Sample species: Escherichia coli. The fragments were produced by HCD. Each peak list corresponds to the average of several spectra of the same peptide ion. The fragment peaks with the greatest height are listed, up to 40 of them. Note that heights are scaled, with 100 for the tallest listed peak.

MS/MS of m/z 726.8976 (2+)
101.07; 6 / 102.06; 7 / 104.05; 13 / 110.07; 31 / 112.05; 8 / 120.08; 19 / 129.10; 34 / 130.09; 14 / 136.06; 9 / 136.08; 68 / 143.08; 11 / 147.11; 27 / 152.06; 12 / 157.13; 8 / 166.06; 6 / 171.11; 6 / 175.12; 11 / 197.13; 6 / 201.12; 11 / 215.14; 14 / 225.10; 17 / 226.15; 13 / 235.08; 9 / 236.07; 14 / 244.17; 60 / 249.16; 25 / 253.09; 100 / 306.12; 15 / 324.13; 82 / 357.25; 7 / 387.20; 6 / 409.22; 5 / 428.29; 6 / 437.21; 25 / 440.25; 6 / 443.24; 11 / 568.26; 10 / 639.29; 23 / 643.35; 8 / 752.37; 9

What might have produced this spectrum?
DHALMAISSVALPK
Certainty: very strong

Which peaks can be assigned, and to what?
104.05 = imm. M, 110.07 = imm. H, 129.10 = y1-H2O, 130.09 = y1-NH3, 147.11 = y1, 171.11 = int VA, 201.12 = int IS, 225.10 = a2, 226.15 = y2-H2O, 235.08 = b2-H2O, 244.17 = y2, 253.09 = b2, 306.12 = b3-H2O, 324.13 = b3, 357.25 = y3, 387.20 = int ALMA, 409.22 = a4, 428.29 = y4, 437.21 = b4, 568.26 = b5, 639.29 = b6, 752.37 = b7